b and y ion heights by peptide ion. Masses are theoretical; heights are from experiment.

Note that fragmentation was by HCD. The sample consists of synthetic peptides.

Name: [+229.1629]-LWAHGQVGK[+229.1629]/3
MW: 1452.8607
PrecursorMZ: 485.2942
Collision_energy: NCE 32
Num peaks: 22
217.152 10 y_2^2
266.686 10 y_3^2
343.254 100 b_1
369.218 440 b_4^2
376.276 120 y_1
397.729 430 b_5^2
427.756 130 y_6^2
433.297 999 y_2
461.758 619 b_6^2
463.274 20 y_7^2
511.293 100 b_7^2
529.334 250 b_2
532.366 649 y_3
539.803 20 b_8^2
556.314 20 y_8^2
600.371 949 b_3
660.424 160 y_4
717.446 589 y_5
737.430 140 b_4
794.451 110 b_5
854.505 20 y_6
922.510 20 b_6

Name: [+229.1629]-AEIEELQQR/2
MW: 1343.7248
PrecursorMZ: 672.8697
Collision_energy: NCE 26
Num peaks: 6
175.119 10 y_1
544.320 10 y_4
672.377 110 b_4
673.363 999 y_5
801.419 20 b_5
914.503 10 b_6

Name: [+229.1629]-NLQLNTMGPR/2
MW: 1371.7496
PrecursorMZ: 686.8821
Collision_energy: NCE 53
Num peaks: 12
175.119 240 y_1
272.172 110 y_2
329.193 150 y_3
344.213 999 b_1
457.297 490 b_2
460.234 70 y_4
561.281 30 y_5
585.356 460 b_3
675.324 20 y_6
698.440 80 b_4
788.408 10 y_7
812.483 50 b_5

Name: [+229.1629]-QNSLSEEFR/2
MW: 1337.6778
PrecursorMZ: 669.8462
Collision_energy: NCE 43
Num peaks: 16
175.119 889 y_1
322.187 999 y_2
358.229 400 b_1
434.214 40 y_7^2
451.230 180 y_3
472.272 240 b_2
559.304 380 b_3
580.273 20 y_4
667.305 60 y_5
672.388 170 b_4
759.420 130 b_5
780.389 30 y_6
867.421 40 y_7
888.462 110 b_6
981.464 50 y_8
1017.505 50 b_7

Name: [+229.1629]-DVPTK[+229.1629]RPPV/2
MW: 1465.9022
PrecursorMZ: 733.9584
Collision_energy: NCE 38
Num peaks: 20
215.139 70 y_2
312.192 220 y_3
345.197 529 b_1
413.279 20 y_5^2
444.266 250 b_2
468.293 40 y_4
500.316 20 b_5^2
512.329 250 y_7^2
541.318 10 b_3
561.863 999 y_8^2
578.366 410 b_6^2
626.893 10 b_7^2
642.366 10 b_4
675.419 20 b_8^2
825.551 20 y_5
926.598 20 y_6
999.624 40 b_5
1023.651 260 y_7
1122.720 190 y_8
1155.725 20 b_6

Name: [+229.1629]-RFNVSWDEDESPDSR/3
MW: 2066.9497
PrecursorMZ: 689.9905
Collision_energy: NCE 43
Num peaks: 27
175.119 210 y_1
193.639 50 b_1^2
237.619 20 y_4^2
262.151 999 y_2
267.173 10 b_2^2
324.195 110 b_3^2
373.729 40 b_4^2
377.178 40 y_3
386.271 50 b_1
417.245 80 b_5^2
474.231 90 y_4
510.285 30 b_6^2
533.340 20 b_2
561.263 140 y_5
567.798 250 b_7^2
632.320 30 b_8^2
647.383 60 b_3
689.833 130 b_9^2
690.305 170 y_6
746.451 20 b_4
754.354 20 b_10^2
805.332 40 y_7
833.483 40 b_5
934.375 40 y_8
1019.562 10 b_6
1049.402 30 y_9
1134.589 20 b_7